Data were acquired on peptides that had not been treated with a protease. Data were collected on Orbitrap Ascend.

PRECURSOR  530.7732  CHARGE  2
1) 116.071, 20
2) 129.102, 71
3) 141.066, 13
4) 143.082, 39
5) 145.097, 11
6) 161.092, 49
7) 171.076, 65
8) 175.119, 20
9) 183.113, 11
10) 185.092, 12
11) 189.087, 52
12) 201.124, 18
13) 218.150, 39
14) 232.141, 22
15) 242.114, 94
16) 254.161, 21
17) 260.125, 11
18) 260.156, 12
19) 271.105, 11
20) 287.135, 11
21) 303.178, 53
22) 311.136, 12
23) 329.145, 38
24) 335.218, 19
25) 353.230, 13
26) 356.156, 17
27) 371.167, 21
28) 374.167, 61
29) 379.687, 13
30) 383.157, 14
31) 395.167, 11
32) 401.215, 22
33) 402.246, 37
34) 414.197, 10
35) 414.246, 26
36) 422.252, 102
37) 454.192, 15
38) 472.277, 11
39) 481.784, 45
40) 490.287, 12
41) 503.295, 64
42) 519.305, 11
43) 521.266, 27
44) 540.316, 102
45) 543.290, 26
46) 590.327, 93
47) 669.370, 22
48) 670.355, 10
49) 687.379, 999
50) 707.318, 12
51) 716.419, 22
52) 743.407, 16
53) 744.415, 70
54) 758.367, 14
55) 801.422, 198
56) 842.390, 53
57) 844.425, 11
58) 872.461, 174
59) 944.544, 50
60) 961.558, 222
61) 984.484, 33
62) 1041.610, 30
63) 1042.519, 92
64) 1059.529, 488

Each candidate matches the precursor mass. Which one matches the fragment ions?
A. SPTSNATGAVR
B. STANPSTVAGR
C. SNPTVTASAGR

B fits best. Matched b and y fragment ions: 4 for A, 14 for B and 4 for C.

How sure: near certain, 99%
What each peak is: {"y7": 687.379, "y8": 801.422, "y9": 872.461, "b3-H2O": 242.114, "y6": 590.327, "b2-H2O": 171.076, "y5": 503.295, "b4": 374.167, "y3": 303.178, "b2": 189.087, "a2": 161.092, "y4": 402.246, "y2": 232.141, "y7-H2O": 669.370, "y8(2+)": 401.215, "y1": 175.119, "internal TV": 201.124, "b4-H2O": 356.156, "b5-NH3": 454.192, "b8": 758.367, "internal PS": 185.092, "internal TAN": 287.135, "b3": 260.125, "internal TV-H2O": 183.113, "y7-NH3": 670.355}